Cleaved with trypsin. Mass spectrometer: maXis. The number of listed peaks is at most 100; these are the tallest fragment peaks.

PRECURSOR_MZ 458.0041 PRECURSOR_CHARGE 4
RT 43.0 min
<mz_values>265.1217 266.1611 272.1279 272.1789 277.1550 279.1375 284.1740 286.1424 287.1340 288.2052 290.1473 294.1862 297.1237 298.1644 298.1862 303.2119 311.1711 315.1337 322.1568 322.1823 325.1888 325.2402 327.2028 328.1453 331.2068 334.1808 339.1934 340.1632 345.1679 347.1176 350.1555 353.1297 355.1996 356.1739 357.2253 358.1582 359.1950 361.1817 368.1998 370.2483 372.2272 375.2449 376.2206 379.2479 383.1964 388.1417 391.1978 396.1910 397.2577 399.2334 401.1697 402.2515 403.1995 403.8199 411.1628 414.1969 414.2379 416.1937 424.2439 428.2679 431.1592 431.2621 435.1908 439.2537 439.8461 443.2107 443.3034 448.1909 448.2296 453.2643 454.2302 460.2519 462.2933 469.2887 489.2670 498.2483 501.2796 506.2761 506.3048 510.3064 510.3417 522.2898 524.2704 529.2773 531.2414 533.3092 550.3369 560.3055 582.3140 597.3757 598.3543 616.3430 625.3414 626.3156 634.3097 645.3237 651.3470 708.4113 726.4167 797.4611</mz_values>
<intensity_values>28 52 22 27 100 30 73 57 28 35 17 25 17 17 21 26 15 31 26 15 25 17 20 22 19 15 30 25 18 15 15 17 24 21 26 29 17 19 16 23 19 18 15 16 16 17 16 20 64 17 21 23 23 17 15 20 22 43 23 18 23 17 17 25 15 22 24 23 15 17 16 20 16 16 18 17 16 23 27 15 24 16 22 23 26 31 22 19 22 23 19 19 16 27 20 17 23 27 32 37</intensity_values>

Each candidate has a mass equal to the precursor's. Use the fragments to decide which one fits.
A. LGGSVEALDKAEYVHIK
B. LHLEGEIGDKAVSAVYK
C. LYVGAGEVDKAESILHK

Candidate C. b and y ion matches: 3 for A, 1 for B and 9 for C.

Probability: 99%
Interpreted peaks: 277.16 = b2 | 284.17 = y2 | 397.26 = y3 | 266.16 = y2-H2O | 797.46 = y7 | 726.42 = y6 | 708.41 = y6-H2O | 510.34 = y4 | 355.20 = y6-NH3 2+ | 597.38 = y5 | 399.23 = y7 2+ | 379.25 = y3-H2O | 376.22 = b3